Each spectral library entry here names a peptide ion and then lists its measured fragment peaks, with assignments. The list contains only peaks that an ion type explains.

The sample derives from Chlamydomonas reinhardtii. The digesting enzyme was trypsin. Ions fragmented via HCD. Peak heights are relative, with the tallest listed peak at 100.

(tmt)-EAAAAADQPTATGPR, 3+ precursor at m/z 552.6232
112.09	10	immonium R-NH3
115.09	6	AA-CO internal
141.07	2	TG-H2O internal
143.08	12	AA internal
155.08	3	GP internal
158.09	9	y(1)-NH3+
159.08	3	TG internal
171.11	7	PT-CO internal
175.12	58	y(1)+
181.10	7	PT-H2O internal
187.07	9	AD internal
199.11	5	PT internal
230.17	41	whole tag
244.09	8	DQ internal
255.14	9	y(2)-NH3+
258.11	3	AAD internal
272.17	3	y(2)+
312.17	10	y(3)-NH3+
329.19	15	y(3)+
331.22	2	a(1)+
350.19	6	y(7)++
359.21	10	b(1)+
371.19	2	PTAT internal
402.25	2	a(2)+
405.22	6	y(8)-H2O++
413.21	5	y(4)-NH3+
430.24	23	b(2)+
473.29	5	a(3)+
484.25	2	y(5)-NH3+
501.28	64	b(3)+
544.33	7	a(4)+
572.32	100	b(4)+
584.31	3	y(6)-H2O+
602.32	24	y(6)+
615.36	5	a(5)+
643.36	77	b(5)+
681.37	10	y(7)-H2O+
699.38	78	y(7)+
714.39	21	b(6)+
809.42	2	y(8)-H2O+
810.41	20	y(8)-NH3+
827.43	6	y(8)+
829.42	23	b(7)+
942.46	3	y(9)+
957.48	2	b(8)+
Estimated probability: 0.99

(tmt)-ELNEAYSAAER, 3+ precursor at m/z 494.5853
112.09	10	immonium R-NH3
115.09	4	AA-CO internal
136.08	100	immonium Y
143.08	4	AA internal
157.11	3	y(1)-H2O+
158.09	20	y(1)-NH3+
159.08	5	SA internal
173.09	9	EA-CO internal
175.12	81	y(1)+
201.09	11	EA internal
230.11	5	SAA internal
230.17	47	whole tag
287.13	6	y(2)-NH3+
304.16	5	y(2)+
331.22	5	a(1)+
358.17	5	y(3)-NH3+
359.15	4	SAAE internal
359.21	51	b(1)+
375.20	21	y(3)+
444.30	5	a(2)+
446.23	30	y(4)+
454.29	5	b(2)-H2O+
472.30	39	b(2)+
533.27	70	y(5)+
558.34	5	a(3)+
586.34	69	b(3)+
678.32	9	y(6)-H2O+
687.39	30	a(4)+
696.33	52	y(6)+
698.35	3	b(4)-NH3+
715.38	95	b(4)+
758.43	4	a(5)+
767.36	12	y(7)+
769.39	4	b(5)-NH3+
786.42	29	b(5)+
Estimated probability: 0.99